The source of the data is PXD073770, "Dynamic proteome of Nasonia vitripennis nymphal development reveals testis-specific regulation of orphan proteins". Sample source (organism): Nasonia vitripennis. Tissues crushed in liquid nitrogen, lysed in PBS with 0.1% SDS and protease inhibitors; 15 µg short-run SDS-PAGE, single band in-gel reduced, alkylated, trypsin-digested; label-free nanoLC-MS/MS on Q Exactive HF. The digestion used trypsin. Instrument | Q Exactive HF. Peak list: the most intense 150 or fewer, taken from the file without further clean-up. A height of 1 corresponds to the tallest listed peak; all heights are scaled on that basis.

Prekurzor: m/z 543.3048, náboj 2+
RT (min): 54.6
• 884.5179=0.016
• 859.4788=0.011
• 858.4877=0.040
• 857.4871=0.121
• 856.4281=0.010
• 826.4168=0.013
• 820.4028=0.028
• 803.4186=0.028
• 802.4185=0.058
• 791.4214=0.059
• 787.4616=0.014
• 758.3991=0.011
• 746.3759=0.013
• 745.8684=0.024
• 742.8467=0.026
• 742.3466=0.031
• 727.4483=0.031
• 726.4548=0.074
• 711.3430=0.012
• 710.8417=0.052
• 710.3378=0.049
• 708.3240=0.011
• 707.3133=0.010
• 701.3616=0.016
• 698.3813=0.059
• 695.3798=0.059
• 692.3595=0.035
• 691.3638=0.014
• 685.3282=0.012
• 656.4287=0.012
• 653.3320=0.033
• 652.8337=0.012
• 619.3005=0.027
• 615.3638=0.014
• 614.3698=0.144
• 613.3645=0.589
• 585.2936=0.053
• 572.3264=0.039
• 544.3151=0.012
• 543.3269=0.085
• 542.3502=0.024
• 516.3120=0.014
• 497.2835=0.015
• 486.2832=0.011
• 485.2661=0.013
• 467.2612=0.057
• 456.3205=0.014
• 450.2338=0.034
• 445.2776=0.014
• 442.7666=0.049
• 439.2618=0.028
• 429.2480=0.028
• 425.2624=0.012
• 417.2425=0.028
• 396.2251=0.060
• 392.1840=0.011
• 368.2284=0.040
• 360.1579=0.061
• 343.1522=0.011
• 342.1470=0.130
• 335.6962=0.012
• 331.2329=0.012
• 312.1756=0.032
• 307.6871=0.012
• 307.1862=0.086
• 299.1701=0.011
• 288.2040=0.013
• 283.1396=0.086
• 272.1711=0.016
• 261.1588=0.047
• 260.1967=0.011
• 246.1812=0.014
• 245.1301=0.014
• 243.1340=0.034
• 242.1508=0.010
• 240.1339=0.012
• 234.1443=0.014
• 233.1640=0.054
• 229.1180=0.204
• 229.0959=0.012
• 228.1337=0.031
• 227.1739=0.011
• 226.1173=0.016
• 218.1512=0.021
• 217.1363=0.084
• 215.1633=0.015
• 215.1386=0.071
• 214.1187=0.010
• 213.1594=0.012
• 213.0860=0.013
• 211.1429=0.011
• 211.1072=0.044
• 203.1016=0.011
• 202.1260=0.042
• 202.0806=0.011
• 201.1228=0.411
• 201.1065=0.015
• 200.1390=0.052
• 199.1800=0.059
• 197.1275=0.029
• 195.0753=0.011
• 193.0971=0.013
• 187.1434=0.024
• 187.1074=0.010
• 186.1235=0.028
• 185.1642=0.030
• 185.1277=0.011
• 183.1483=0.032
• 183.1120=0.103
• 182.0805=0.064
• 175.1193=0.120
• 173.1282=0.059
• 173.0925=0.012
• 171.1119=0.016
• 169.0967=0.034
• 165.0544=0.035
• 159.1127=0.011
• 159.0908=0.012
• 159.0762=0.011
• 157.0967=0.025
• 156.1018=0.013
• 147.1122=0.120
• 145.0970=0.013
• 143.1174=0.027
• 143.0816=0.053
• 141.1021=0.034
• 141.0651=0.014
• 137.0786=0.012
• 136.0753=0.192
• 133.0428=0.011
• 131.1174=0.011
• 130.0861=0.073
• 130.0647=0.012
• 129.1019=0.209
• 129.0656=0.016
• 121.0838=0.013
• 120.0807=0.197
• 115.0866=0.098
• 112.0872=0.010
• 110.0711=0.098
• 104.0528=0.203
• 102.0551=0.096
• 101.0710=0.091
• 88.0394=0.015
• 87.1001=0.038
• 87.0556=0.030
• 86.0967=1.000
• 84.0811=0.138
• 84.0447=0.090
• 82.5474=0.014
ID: EVMLPANLAK, very strong, 99%
Molecular formula: C48H84N12O14S; Theoretical neutral mass: 1084.5951 Da; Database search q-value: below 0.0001; Measured neutral mass: 1084.595 Da
Fragment matches:
84.0447  imm. E-H2O
84.0811  imm. K-NH3
86.0967  imm. L/I
87.0556  imm. N
87.1001  imm. L/I isotope
102.0551  a1
104.0528  imm. M
129.1019  y1-H2O
130.0861  y1-NH3
141.1021  internal PA-CO
147.1122  y1
169.0967  internal PA
183.1483  internal LP-CO
185.1277  internal LA
200.1390  y2-H2O
201.1228  a2
202.1260  a2 isotope
211.1072  b2-H2O
211.1429  internal LP
217.1363  internal ML-CO
218.1512  y2
228.1337  internal NL
229.1180  b2
245.1301  internal ML
283.1396  internal PAN
299.1701  internal ANL
307.1862  y6++
307.6871  y6++ isotope
331.2329  y3
342.1470  b3-H2O
343.1522  b3-H2O isotope
360.1579  b3
396.2251  internal LPAN
429.2480  y8++
445.2776  y4
467.2612  internal PANLA
516.3120  y5
613.3645  y6
614.3698  y6 isotope
726.4548  y7
857.4871  y8
858.4877  y8 isotope
Apparently also in the isolation window: LRADELLEEQSLSK (3+), giving y2 234.1443, b5 585.2936, y6 691.3638, b6 698.3813, y7 820.4028